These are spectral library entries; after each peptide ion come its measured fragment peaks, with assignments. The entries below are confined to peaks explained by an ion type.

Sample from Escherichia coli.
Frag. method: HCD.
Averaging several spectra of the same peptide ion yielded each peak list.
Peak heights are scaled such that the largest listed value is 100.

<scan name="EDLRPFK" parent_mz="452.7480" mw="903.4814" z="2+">
<mass_to_charge>120.079 129.100 129.112 130.085 147.111 217.080 217.131 227.063 245.127 294.179 330.709 391.230 443.738 496.246 514.247 547.328 660.411 730.381 740.365 758.382 775.432</mass_to_charge>
<ab>18 65 12 55 57 11 27 14 11 17 73 32 100 75 16 21 40 17 30 36 26</ab>
<assignment>"imm. F" "y1-H2O" "imm. R" "y1-NH3" "y1" "a2" "PF-CO internal" "b2-H2O" "PF internal" "y2" "y5^2" "y3" "p-H2O^2" "b4-H2O" "b4" "y4" "y5" "a6" "b6-H2O" "b6" "y6"</assignment>
</scan>
Probability correct: 0.99

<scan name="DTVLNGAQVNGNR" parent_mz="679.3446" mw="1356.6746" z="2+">
<mass_to_charge>101.072 175.119 185.165 189.087 199.072 213.160 217.083 285.157 298.141 316.151 327.205 346.185 429.236 443.201 460.227 559.296 687.355 758.391 798.387 815.413 912.431 929.457 1025.515 1042.542 1141.613</mass_to_charge>
<ab>3 13 7 12 26 5 32 3 83 31 2 8 6 6 22 22 29 15 4 67 24 100 20 52 6</ab>
<assignment>"imm. Q" "y1" "VL-CO internal" "a2" "b2-H2O" "VL internal" "b2" "LNG internal" "b3-H2O" "b3" "VLN internal" "y3" "b4" "y4-NH3" "y4" "y5" "y6" "y7" "y8-NH3" "y8" "y9-NH3" "y9" "y10-NH3" "y10" "y11"</assignment>
</scan>
Probability correct: 0.99